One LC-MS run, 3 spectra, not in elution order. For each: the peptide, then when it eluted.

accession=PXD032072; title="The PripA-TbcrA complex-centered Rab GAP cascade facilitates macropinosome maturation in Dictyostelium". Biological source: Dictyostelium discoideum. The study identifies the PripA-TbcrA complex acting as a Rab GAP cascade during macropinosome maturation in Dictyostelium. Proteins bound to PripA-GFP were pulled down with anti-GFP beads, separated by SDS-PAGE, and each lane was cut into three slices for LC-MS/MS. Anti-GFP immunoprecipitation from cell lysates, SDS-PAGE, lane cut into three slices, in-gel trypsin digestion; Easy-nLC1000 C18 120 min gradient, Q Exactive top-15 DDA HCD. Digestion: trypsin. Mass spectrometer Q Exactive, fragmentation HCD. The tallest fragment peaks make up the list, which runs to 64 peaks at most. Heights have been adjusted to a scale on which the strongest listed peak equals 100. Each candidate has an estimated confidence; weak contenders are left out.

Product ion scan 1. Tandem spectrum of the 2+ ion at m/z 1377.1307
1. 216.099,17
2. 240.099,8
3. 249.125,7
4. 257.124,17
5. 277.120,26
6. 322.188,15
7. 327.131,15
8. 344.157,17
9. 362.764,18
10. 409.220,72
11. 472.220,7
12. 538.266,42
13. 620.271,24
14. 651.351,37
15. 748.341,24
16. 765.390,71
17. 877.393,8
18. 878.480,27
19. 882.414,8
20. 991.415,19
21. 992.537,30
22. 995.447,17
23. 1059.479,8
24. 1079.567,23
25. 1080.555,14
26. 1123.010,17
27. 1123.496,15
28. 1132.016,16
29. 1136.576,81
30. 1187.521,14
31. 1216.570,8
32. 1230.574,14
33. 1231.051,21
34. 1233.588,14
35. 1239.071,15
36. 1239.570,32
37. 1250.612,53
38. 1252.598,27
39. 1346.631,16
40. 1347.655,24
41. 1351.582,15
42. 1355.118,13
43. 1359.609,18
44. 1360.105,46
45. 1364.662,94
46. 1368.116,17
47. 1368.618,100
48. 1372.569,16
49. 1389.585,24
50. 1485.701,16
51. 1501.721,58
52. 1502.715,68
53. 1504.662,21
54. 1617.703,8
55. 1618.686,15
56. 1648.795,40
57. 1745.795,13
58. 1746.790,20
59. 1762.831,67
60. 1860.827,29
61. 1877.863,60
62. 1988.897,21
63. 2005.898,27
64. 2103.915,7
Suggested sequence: FESQQQQN(deam)NFHNNGSNINLESFR, probability 95% or FESQQQQNN(deam)FHNNGSNINLESFR, probability 5%
The peaks do not settle the modification site.
Peaks accounted for (top candidate):
1. 216.099,17 internal SQ
2. 240.099,8 n/a
3. 249.125,7 a2
4. 257.124,17 internal QQ
5. 277.120,26 b2
6. 322.188,15 y2
7. 327.131,15 n/a
8. 344.157,17 internal SQQ
9. 362.764,18 n/a
10. 409.220,72 y3
11. 472.220,7 internal SQQQ
12. 538.266,42 y4
13. 620.271,24 b5
14. 651.351,37 y5
15. 748.341,24 n/a
16. 765.390,71 y6
17. 877.393,8 n/a
18. 878.480,27 y7
19. 882.414,8 n/a
20. 991.415,19 b8
21. 992.537,30 n/a
22. 995.447,17 n/a
23. 1059.479,8 n/a
24. 1079.567,23 y9
25. 1080.555,14 n/a
26. 1123.010,17 y19-NH3 2+
27. 1123.496,15 n/a
28. 1132.016,16 n/a
29. 1136.576,81 y10
30. 1187.521,14 n/a
31. 1216.570,8 n/a
32. 1230.574,14 n/a
33. 1231.051,21 n/a
34. 1233.588,14 y11-NH3
35. 1239.071,15 y21 2+
36. 1239.570,32 y21 2+ isotope
37. 1250.612,53 y11
38. 1252.598,27 n/a
39. 1346.631,16 n/a
40. 1347.655,24 y12-NH3
41. 1351.582,15 n/a
42. 1355.118,13 n/a
43. 1359.609,18 n/a
44. 1360.105,46 n/a
45. 1364.662,94 y12
46. 1368.116,17 p-H2O 2+
47. 1368.618,100 p-NH3 2+
48. 1372.569,16 b11-NH3
49. 1389.585,24 b11
50. 1485.701,16 n/a
51. 1501.721,58 y13
52. 1502.715,68 y13 isotope
53. 1504.662,21 n/a
54. 1617.703,8 n/a
55. 1618.686,15 n/a
56. 1648.795,40 y14
57. 1745.795,13 y15-NH3
58. 1746.790,20 y15-NH3 isotope
59. 1762.831,67 y15
60. 1860.827,29 y16-NH3
61. 1877.863,60 y16
62. 1988.897,21 y17-NH3
63. 2005.898,27 y17
64. 2103.915,7 n/a
RT (min): 43.2

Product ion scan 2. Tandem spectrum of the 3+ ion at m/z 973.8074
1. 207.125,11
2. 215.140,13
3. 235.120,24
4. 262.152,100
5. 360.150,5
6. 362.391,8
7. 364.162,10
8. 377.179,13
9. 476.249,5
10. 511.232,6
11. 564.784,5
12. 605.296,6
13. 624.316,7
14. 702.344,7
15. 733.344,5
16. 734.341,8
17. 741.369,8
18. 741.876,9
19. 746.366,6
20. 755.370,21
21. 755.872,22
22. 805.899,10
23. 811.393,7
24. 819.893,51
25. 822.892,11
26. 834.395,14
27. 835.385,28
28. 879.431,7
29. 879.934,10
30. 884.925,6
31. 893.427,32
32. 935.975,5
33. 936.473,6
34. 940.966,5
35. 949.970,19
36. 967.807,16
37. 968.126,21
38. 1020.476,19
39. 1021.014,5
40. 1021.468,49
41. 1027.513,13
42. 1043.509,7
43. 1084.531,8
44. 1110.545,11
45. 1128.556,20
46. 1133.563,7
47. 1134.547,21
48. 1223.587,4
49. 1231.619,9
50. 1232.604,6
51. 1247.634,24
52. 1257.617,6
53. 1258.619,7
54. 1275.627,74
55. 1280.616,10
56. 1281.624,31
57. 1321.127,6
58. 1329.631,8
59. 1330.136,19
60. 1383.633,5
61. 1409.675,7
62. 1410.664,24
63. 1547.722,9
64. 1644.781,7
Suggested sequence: ELESSRPVETFPHEFLWTEEVN(deam)SR, probability 99%
Peaks accounted for:
1. 207.125,11 internal PH-CO
2. 215.140,13 a2
3. 235.120,24 internal PH
4. 262.152,100 y2
5. 360.150,5 y3-NH3
6. 362.391,8 n/a
7. 364.162,10 internal PHE
8. 377.179,13 y3
9. 476.249,5 y4
10. 511.232,6 y8 2+
11. 564.784,5 b10 2+
12. 605.296,6 y5
13. 624.316,7 internal PHEFL
14. 702.344,7 b6
15. 733.344,5 n/a
16. 734.341,8 y6
17. 741.369,8 n/a
18. 741.876,9 n/a
19. 746.366,6 b13-H2O 2+
20. 755.370,21 b13 2+
21. 755.872,22 b13 2+ isotope
22. 805.899,10 n/a
23. 811.393,7 b14-NH3 2+
24. 819.893,51 b14 2+
25. 822.892,11 y13 2+
26. 834.395,14 n/a
27. 835.385,28 y7
28. 879.431,7 n/a
29. 879.934,10 n/a
30. 884.925,6 b15-NH3 2+
31. 893.427,32 b15 2+
32. 935.975,5 n/a
33. 936.473,6 n/a
34. 940.966,5 b16-H2O 2+
35. 949.970,19 b16 2+
36. 967.807,16 p-H2O 3+
37. 968.126,21 p-NH3 3+
38. 1020.476,19 n/a
39. 1021.014,5 n/a
40. 1021.468,49 y8
41. 1027.513,13 b9
42. 1043.509,7 n/a
43. 1084.531,8 b18-H2O 2+
44. 1110.545,11 b10-H2O
45. 1128.556,20 b10
46. 1133.563,7 n/a
47. 1134.547,21 y9
48. 1223.587,4 n/a
49. 1231.619,9 n/a
50. 1232.604,6 n/a
51. 1247.634,24 a11
52. 1257.617,6 b11-H2O
53. 1258.619,7 b11-NH3
54. 1275.627,74 b11
55. 1280.616,10 n/a
56. 1281.624,31 y10
57. 1321.127,6 b22-NH3 2+
58. 1329.631,8 b22 2+
59. 1330.136,19 y22-H2O 2+
60. 1383.633,5 n/a
61. 1409.675,7 n/a
62. 1410.664,24 y11
63. 1547.722,9 y12
64. 1644.781,7 y13
RT (min): 56.4

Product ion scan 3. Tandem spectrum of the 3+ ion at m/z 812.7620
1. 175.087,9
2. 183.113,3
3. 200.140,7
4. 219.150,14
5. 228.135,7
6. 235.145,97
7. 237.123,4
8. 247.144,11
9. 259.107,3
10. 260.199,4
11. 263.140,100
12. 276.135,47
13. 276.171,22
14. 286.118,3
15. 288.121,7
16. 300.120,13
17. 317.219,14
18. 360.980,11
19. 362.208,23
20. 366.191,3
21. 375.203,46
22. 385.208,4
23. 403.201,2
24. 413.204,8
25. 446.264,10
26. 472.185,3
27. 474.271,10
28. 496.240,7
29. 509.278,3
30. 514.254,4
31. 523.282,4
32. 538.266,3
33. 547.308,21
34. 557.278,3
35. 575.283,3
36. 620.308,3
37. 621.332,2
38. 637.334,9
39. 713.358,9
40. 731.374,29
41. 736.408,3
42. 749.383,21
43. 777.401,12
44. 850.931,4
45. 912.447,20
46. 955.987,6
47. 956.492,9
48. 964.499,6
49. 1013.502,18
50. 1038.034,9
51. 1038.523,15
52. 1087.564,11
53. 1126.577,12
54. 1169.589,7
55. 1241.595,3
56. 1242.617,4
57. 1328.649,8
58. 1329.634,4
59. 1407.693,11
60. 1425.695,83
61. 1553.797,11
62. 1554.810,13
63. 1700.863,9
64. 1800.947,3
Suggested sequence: VYVFQVFKPSDLTYW(ox)TEGLK, probability 90%
Peaks accounted for:
1. 175.087,9 n/a
2. 183.113,3 n/a
3. 200.140,7 internal QV-CO
4. 219.150,14 internal VF-CO
5. 228.135,7 internal QV
6. 235.145,97 a2
7. 237.123,4 n/a
8. 247.144,11 internal VF
9. 259.107,3 n/a
10. 260.199,4 y2
11. 263.140,100 b2
12. 276.135,47 internal FQ
13. 276.171,22 internal FK
14. 286.118,3 n/a
15. 288.121,7 internal TEG
16. 300.120,13 internal PSD
17. 317.219,14 y3
18. 360.980,11 n/a
19. 362.208,23 b3
20. 366.191,3 y6-H2O 2+
21. 375.203,46 internal VFQ
22. 385.208,4 n/a
23. 403.201,2 n/a
24. 413.204,8 internal PSDL
25. 446.264,10 y4
26. 472.185,3 n/a
27. 474.271,10 internal VFQV
28. 496.240,7 n/a
29. 509.278,3 b4
30. 514.254,4 internal PSDLT
31. 523.282,4 n/a
32. 538.266,3 internal YVFQ
33. 547.308,21 y5
34. 557.278,3 n/a
35. 575.283,3 n/a
36. 620.308,3 b5-NH3
37. 621.332,2 n/a
38. 637.334,9 b5
39. 713.358,9 y12 2+
40. 731.374,29 y6-H2O
41. 736.408,3 b6
42. 749.383,21 y6
43. 777.401,12 y13 2+
44. 850.931,4 y14 2+
45. 912.447,20 y7
46. 955.987,6 y16-NH3 2+
47. 956.492,9 y16-NH3 2+ isotope
48. 964.499,6 y16 2+
49. 1013.502,18 y8
50. 1038.034,9 y17 2+
51. 1038.523,15 n/a
52. 1087.564,11 y18 2+
53. 1126.577,12 y9
54. 1169.589,7 n/a
55. 1241.595,3 y10
56. 1242.617,4 n/a
57. 1328.649,8 y11
58. 1329.634,4 n/a
59. 1407.693,11 y12-H2O
60. 1425.695,83 y12
61. 1553.797,11 y13
62. 1554.810,13 y13 isotope
63. 1700.863,9 y14
64. 1800.947,3 n/a
RT (min): 68.4